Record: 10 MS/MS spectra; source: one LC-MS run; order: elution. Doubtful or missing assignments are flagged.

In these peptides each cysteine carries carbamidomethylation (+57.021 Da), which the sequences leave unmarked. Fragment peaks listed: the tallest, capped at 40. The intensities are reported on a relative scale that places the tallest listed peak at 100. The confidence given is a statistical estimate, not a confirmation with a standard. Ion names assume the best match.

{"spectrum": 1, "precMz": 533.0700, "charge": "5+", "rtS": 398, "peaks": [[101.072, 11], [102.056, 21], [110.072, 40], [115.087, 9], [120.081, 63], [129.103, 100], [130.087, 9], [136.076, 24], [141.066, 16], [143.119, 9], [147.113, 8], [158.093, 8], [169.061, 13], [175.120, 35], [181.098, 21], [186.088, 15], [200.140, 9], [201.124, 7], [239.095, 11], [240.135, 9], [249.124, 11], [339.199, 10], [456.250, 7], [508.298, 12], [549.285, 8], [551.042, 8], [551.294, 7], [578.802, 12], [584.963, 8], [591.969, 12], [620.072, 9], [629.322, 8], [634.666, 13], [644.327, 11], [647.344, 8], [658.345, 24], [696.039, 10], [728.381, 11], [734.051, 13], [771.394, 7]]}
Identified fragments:
y1 +R: 175.120
y8(2+): 508.298
y8(3+): 339.199
y14(3+): 591.969
y15(3+) +K: 634.666
y16(3+) +A: 658.345
y17(3+) +L: 696.039
y18(3+) +N: 734.051
b2 +AN: 186.088
b2-NH3: 169.061
a2: 158.093
imm Q: 101.072
imm E: 102.056
imm F: 120.081
Suggested sequence: ANFENLAKEKEQEDRRKAEAER
Certainty: highly likely
Other contenders: none found
Modified residues: none | Theoretical neutral mass: 2660.3267 Da | Protein match: Src substrate cortactin (CTTN, Q14247) | Observed mass: 2660.314 Da | Residues the ladder does not order: A1-N2, F3-E4, E9-D14, R15-E21

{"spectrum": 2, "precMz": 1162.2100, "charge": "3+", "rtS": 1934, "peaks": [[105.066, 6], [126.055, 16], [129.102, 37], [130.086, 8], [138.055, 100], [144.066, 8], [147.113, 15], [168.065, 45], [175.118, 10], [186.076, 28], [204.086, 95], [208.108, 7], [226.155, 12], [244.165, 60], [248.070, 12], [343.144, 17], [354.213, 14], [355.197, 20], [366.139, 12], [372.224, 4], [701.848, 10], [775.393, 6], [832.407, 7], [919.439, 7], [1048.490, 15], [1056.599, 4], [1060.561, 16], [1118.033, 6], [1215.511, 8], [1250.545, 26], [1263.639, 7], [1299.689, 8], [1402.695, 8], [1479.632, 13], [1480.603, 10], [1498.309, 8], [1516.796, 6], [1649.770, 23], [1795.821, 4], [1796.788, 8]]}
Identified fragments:
y1 +K: 147.113
y2 +P: 244.165
y3 +Q: 372.224
y11: 1056.599
y14 +GAN(+0.98): 1299.689
y24(2+): 1118.033
b7: 775.393
b8 +G: 832.407
b9 +S: 919.439
b10 +E: 1048.490
b12 +SD: 1250.545
b15 +GGD: 1479.632
y1-H2O: 129.102
y1-NH3: 130.086
y2-H2O: 226.155
y3-H2O: 354.213
y3-NH3: 355.197
Suggested sequence: SSLRETTGSESDGGDSSSTKSEGAN(+0.98)GTVATAAIQPK
Certainty: highly likely
Other contenders: none found
Modified residues: deamidation on N25 | Theoretical neutral mass: 3483.6085 Da | Protein match: SH3 domain-containing kinase-binding protein 1 (SH3KBP1, Q96B97) | Observed mass: 3483.608 Da | Residues the ladder does not order: S1-T7, S11-D12, G13-D15, S16-E22, G23-N25, G26-I33

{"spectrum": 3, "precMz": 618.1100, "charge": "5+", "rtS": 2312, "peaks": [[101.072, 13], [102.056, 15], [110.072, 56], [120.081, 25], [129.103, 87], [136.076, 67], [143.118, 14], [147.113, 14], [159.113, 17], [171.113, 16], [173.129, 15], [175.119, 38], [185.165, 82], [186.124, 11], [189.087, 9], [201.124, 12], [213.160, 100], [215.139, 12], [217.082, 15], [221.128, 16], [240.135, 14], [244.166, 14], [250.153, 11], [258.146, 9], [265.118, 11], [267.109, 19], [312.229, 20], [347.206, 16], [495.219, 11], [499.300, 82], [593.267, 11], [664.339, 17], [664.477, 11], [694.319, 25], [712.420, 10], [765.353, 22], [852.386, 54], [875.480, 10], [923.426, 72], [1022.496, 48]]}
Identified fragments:
y1 +R: 175.119
y4 +PLN: 499.300
y4(2+): 250.153
y6 +NV: 712.420
y7 +Y: 875.480
b2 +HE: 267.109
b4 +VE: 495.219
imm E: 102.056
imm H: 110.072
imm Y: 136.076
Suggested sequence: HEVEKSEISENTDASGKIEKYNVPLNR
Certainty: about even
Other contenders: none found
Observed mass: 3085.514 Da

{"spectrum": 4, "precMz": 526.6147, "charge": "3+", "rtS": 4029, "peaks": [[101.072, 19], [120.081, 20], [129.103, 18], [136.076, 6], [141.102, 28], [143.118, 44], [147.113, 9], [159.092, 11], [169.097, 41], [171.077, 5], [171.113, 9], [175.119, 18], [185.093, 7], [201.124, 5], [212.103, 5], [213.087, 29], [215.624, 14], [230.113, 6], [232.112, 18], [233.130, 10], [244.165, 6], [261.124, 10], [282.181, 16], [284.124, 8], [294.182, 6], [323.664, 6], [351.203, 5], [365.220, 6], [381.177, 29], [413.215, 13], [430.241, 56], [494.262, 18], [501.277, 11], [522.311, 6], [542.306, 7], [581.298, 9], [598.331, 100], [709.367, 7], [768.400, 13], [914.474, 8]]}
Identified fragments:
y1 +R: 175.119
y4 +PAS: 430.241
y4(2+): 215.624
y5 +A: 501.277
y6 +P: 598.331
y9 +STQ: 914.474
b2 +GL: 171.113
y4-NH3: 413.215
y7-NH3: 709.367
a2: 143.118
int(PA-CO): 141.102
int(PA): 169.097
int(PD-CO): 185.093
int(LS): 201.124
int(TQ-H2O): 212.103
int(PD): 213.087
int(TQ): 230.113
int(PAL): 282.181
int(DPA): 284.124
int(PDPA): 381.177
int(PDPAL): 494.262
imm Q: 101.072
Suggested sequence: GLPDPALSTQPAPASR
Certainty: highly likely
Other contenders: none found
Modified residues: none | Theoretical neutral mass: 1576.8209 Da | Protein match: Pro-interleukin-16 (IL16, Q14005) | Observed mass: 1576.822 Da | Residues the ladder does not order: G1-L2, P3-L7, S8-Q10, P13-S15

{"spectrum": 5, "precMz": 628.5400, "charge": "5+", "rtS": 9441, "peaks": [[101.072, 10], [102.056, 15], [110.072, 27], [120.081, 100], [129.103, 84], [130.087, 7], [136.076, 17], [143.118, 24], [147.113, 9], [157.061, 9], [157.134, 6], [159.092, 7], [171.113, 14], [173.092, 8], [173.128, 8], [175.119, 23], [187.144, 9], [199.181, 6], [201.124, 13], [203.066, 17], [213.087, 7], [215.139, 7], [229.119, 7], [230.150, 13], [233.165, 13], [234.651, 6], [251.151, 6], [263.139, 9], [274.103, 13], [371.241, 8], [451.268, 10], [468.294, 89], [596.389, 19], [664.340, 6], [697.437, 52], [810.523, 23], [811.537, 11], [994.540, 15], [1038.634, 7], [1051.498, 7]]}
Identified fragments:
y1 +R: 175.119
y3 +PV: 371.241
y4 +P: 468.294
y4(2+): 234.651
y5 +K: 596.389
y6 +T: 697.437
y7 +I: 810.523
y9 +DI: 1038.634
b2 +IG: 171.113
y4-NH3: 451.268
a2: 143.118
int(TL-CO): 187.144
int(DI-CO): 201.124
int(TL): 215.139
int(DI): 229.119
int(TK): 230.150
int(LH): 251.151
imm Q: 101.072
imm E: 102.056
imm H: 110.072
imm F: 120.081
Suggested sequence: IGILHENFQTLKAEDNFEDIITKPPVR via the M+1 peak
Certainty: highly likely
Other contenders: none found
Modified residues: none | Theoretical neutral mass: 3136.6557 Da | Protein match: Cytoplasmic dynein 1 light intermediate chain 1 (DYNC1LI1, Q9Y6G9) | Observed mass: 3137.664 Da (M+1 peak) | Residues the ladder does not order: I1-G2, I3-E18, D19-I20, P25-V26

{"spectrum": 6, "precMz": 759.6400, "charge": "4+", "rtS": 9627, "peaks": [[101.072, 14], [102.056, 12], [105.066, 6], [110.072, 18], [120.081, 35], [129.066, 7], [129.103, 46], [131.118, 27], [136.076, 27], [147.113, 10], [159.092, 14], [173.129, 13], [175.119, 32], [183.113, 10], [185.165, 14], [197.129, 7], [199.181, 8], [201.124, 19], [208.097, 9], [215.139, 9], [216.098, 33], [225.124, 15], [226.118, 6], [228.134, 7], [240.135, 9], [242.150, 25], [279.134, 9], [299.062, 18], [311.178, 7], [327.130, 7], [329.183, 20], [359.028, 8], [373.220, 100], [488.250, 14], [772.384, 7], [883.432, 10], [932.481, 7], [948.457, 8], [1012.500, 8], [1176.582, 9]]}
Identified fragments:
y1 +R: 175.119
y3 +PT: 373.220
y4 +D: 488.250
y14(2+): 883.432
y19(2+): 1176.582
b2 +LQ: 242.150
b3 +S: 329.183
b2-NH3: 225.124
int(LS-CO): 173.129
int(LS-H2O): 183.113
int(LS): 201.124
int(QS): 216.098
imm Q: 101.072
imm E: 102.056
imm F: 120.081
imm Y: 136.076
Suggested sequence: LQSQ(+0.98)LLSLEKEVEEYKNFRPDDPTR
Certainty: about even
Other contenders: LQSQLLSLEKEVEEYKNFRPDDPTR via the M+1 peak (about even); LQSQLLSLEKEVEEYKN(+0.98)FRPDDPTR (less likely)
Protein match: Dynamin-2 (DNM2, P50570) | Observed mass: 3034.531 Da

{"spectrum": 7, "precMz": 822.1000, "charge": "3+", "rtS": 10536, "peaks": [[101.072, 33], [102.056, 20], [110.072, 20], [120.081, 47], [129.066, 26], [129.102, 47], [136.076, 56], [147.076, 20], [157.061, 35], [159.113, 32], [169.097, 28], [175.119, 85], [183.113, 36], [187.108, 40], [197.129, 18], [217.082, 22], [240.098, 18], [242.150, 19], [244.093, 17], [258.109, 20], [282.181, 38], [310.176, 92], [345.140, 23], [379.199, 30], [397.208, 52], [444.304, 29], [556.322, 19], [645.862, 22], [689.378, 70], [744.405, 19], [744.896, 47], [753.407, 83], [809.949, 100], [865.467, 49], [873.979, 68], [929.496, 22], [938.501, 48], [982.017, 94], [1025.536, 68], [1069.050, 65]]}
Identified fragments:
y1 +R: 175.119
y3 +LR: 444.304
y10(2+): 645.862
y11(2+) +S: 689.378
y12(2+) +Q: 753.407
y13(2+) +L: 809.949
y14(2+) +Q: 873.979
y15(2+) +E: 938.501
y16(2+) +S: 982.017
y17(2+) +S: 1025.536
y18(2+) +S: 1069.050
y4-NH3: 556.322
y12-H2O(2+): 744.405
y12-NH3(2+): 744.896
y14-NH3(2+): 865.467
y15-H2O(2+): 929.496
b3-NH3: 310.176
b4-NH3: 397.208
a1: 101.072
int(VS-CO): 159.113
int(VS-H2O): 169.097
int(VS): 187.108
int(SE): 217.082
int(EQ-H2O): 240.098
int(QL): 242.150
int(EQ): 258.109
int(SEQ): 345.140
imm E: 102.056
imm Y: 136.076
Suggested sequence: QVVSSSEQLQSYQAEIIELRR via the M+1 peak
Certainty: highly likely
Other contenders: none found
Modified residues: none | Theoretical neutral mass: 2462.2765 Da | Observed mass: 2463.278 Da (M+1 peak) | Residues the ladder does not order: Q1-V3, Y12-E18, L19-R20

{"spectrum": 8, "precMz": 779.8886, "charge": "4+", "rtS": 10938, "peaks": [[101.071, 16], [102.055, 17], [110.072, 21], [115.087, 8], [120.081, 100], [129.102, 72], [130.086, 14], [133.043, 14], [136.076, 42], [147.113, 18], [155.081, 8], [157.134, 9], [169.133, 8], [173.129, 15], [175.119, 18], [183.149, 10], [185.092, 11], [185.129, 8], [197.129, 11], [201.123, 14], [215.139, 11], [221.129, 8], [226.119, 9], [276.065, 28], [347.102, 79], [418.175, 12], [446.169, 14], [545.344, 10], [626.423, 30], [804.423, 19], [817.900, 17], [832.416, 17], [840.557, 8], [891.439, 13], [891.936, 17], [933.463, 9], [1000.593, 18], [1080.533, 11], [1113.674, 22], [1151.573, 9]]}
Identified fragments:
y1 +K: 147.113
y5: 545.344
y8 +GSD: 804.423
y9 +E: 933.463
y10 +F: 1080.533
y11 +A: 1151.573
b2(2+) +KK: 129.102
b14(2+): 817.900
b15(2+) +F: 891.439
y1-NH3: 130.086
int(LA-CO): 157.134
int(LA): 185.129
imm E: 102.055
imm F: 120.081
imm Y: 136.076
b15(2+) iso1: 891.936
Suggested sequence: KKEDEKAAAEIYEEFLAAFEGSDGNKVK
Certainty: highly likely
Other contenders: none found
Modified residues: none | Theoretical neutral mass: 3115.5350 Da | Protein match: U2 snRNP-associated SURP motif-containing protein (U2SURP, O15042) | Observed mass: 3115.525 Da | Residues the ladder does not order: E3-E14, L16-A17, G21-D23, G24-V27

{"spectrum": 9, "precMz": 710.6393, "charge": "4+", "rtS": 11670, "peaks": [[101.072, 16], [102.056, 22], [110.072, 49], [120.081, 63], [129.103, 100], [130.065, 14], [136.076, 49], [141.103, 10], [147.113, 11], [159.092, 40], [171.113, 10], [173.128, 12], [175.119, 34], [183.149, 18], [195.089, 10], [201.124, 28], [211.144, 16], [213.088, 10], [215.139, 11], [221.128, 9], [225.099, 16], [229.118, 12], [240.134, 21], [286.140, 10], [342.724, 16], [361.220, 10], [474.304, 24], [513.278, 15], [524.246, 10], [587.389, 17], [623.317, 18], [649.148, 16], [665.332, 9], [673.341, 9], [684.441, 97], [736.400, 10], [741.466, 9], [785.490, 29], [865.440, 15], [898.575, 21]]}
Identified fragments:
y1 +R: 175.119
y3 +SV: 361.220
y4 +L: 474.304
y5 +L: 587.389
y6 +P: 684.441
y6(2+): 342.724
y7 +T: 785.490
y8 +L: 898.575
b2 +IS: 201.124
b5 +HGE: 524.246
b6 +V: 623.317
b7 +L: 736.400
b8 +E: 865.440
a2: 173.128
int(PL-CO): 183.149
int(HG): 195.089
int(PL): 211.144
int(LT): 215.139
int(SH): 225.099
int(EV): 229.118
int(GEV): 286.140
imm Q: 101.072
imm E: 102.056
imm H: 110.072
imm F: 120.081
imm W: 159.092
Suggested sequence: ISHGEVLEWQKTFEEKLTPLLSVR
Certainty: almost certain
Other contenders: none found
Modified residues: none | Theoretical neutral mass: 2838.5280 Da | Protein match: Serrate RNA effector molecule homolog (SRRT, Q9BXP5) | Observed mass: 2838.528 Da | Residues the ladder does not order: I1-S2, H3-E5, W9-K16, S22-V23

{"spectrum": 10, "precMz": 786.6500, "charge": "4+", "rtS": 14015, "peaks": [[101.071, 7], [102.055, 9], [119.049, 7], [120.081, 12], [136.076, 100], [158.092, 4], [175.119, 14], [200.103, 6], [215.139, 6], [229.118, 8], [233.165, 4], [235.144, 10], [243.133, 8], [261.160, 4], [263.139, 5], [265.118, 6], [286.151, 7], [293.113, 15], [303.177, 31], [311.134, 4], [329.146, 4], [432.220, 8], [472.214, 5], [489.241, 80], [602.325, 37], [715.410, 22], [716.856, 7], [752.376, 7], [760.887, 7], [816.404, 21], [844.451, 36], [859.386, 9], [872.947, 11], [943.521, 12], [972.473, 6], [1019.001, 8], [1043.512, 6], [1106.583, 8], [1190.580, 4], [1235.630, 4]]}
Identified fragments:
y1 +R: 175.119
y2 +Q: 303.177
y3 +E: 432.220
y4 +G: 489.241
y5 +L: 602.325
y6 +I: 715.410
y7 +E: 844.451
y8 +V: 943.521
y9 +Y: 1106.583
y10 +E: 1235.630
b7: 859.386
b8 +I: 972.473
b9 +A: 1043.512
b10 +F: 1190.580
b12(2+) +LE: 716.856
b13(2+) +A: 752.376
b14(2+) +Q: 816.404
b15(2+) +I: 872.947
b17(2+) +YE: 1019.001
y1-NH3: 158.092
y2-NH3: 286.151
y4-NH3: 472.214
int(AQ): 200.103
int(LE-CO): 215.139
int(DI): 229.118
int(FL-CO): 233.165
int(YV-CO): 235.144
int(LE): 243.133
int(FL): 261.160
int(YV): 263.139
int(YE-CO): 265.118
int(YE): 293.113
int(EAQ-H2O): 311.134
int(EAQ): 329.146
imm Q: 101.071
imm E: 102.055
imm F: 120.081
imm Y: 136.076
Suggested sequence: DTERNKDIAFLEAQIYEYVEILGEQR via the M+1 peak
Certainty: highly likely
Other contenders: none found
Modified residues: none | Theoretical neutral mass: 3141.5619 Da | Protein match: Splicing factor 3A subunit 3 (SF3A3, Q12874) | Observed mass: 3142.571 Da (M+1 peak) | Residues the ladder does not order: D1-D7, L11-E12

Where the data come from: Organism of origin: Homo sapiens. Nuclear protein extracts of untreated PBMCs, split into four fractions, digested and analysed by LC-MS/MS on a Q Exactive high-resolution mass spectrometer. Experimental condition: material: peripheral blood mononuclear cells; treatment: untreated control; extract: nuclear proteins; method: Q Exactive LC-MS/MS. The digesting enzyme was trypsin. Precursors were fragmented using HCD.